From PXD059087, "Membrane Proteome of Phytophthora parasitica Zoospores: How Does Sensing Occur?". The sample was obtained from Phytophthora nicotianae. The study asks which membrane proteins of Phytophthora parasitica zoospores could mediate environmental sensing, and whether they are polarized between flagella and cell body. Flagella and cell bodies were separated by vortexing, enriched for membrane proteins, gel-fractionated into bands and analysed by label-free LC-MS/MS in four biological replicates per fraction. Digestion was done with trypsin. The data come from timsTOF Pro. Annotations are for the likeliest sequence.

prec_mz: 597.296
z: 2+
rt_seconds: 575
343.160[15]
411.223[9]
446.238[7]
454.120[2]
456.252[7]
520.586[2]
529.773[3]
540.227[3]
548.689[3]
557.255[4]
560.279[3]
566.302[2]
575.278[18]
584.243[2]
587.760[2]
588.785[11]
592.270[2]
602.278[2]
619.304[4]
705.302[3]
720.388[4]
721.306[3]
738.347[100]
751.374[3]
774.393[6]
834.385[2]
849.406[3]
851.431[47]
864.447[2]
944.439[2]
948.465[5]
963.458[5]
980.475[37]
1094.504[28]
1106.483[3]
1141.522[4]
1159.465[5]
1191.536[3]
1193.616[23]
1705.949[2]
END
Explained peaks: y4 446.238 | y5 +E 575.278 | y6 +Y 738.347 | y7 +I 851.431 | y8 +E 980.475 | y9 +N 1094.504 | b3 +VNE 343.160 | b4 +I 456.252 | b5 +Y 619.304 | y6-NH3 721.306 | y7-NH3 834.385 | y8-NH3 963.458 | b5-NH3 602.278 | parent-NH3++ 588.785
Proposed peptide: VNEIYEANNK
Assignment confidence: 99%
Not ruled out: nothing close
Modified residues: none; Intensity explained: 73%; Cleavages seen: 6 of 9; Measured neutral mass: 1192.577 Da; Residues whose order the peaks leave open: A7-K10